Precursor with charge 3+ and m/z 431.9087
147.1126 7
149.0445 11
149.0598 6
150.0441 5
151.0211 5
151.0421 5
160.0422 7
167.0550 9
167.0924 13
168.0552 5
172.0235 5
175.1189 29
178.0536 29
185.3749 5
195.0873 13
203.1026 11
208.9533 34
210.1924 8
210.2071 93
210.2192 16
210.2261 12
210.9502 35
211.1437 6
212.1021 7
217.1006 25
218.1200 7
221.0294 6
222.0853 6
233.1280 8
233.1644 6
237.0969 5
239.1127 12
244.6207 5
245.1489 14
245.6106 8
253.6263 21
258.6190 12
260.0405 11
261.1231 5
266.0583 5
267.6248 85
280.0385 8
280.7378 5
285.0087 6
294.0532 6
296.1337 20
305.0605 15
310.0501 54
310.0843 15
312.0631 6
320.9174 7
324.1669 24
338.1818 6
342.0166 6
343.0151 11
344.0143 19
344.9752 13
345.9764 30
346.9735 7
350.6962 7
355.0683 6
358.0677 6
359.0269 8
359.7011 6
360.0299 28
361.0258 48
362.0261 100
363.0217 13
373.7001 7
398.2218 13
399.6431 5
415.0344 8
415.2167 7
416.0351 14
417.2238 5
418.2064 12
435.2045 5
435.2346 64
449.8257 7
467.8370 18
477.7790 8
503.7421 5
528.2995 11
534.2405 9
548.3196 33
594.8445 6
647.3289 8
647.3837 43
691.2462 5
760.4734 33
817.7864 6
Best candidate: THTH[Carbamidomethyl]IVIPYR
Confidence: 90%
Precursor mass error: +4.1 ppm
Matched intensity: 30%
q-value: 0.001
Taxon: Mus musculus
Residues the ladder does not order: none
Interpreted peaks:
175.1189: y1
338.1818: y2
435.2346: y3
218.1200: y3++
548.3196: y4
647.3837: y5
760.4734: y6
477.7790: y7++
528.2995: y8++
398.2218: y9+++
239.1127: b2
534.2405: b4
267.6248: b4++
647.3289: b5
324.1669: b5++
373.7001: b6++
417.2238: y3-H2O
418.2064: y3-NH3
258.6190: b4-H2O++

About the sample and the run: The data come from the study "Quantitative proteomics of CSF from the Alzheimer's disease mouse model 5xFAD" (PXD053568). The biological source of the sample is Mus musculus. Digestion of the proteins employed trypsin. MS instrument: Q Exactive HF | fragmentation: HCD.